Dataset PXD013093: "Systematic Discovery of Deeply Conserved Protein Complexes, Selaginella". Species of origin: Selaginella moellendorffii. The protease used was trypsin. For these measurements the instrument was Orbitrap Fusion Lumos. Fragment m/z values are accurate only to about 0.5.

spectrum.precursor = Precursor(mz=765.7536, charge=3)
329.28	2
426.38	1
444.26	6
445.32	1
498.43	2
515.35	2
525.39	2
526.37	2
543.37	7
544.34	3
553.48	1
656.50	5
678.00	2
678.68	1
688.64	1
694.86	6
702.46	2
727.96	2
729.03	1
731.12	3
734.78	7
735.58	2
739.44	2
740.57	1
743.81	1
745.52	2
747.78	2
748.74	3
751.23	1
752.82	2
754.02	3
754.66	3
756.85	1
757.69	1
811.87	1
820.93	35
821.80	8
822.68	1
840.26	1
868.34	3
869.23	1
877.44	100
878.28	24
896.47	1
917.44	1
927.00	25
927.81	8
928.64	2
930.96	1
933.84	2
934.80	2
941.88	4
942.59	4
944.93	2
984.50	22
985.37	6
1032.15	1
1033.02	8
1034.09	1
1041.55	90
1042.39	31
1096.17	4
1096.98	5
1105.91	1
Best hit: DVNDVLTALDVVLAEGLAKPDK, 90%
Elemental formula: C101H171N25O35
Monoisotopic mass: 2294.2369 Da
Intensity explained: 64%
Bond coverage: 6 of 21
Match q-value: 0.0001
Measured neutral mass: 2294.239 Da
Order not shown by the fragments: D1-N3, T7-A8, D10-K22
Ions assigned: b4 444.26, b4 iso1 445.32, a5 515.35, b5-NH3 526.37, b5 543.37, b5 iso1 544.34, b6 656.50, y13^2+ 678.00, y14^2+ 734.78, y16^2+ 820.93, y17^2+ 877.44, y18^2+ 927.00, y19^2+ 984.50, y10 or y20^2+ 1041.55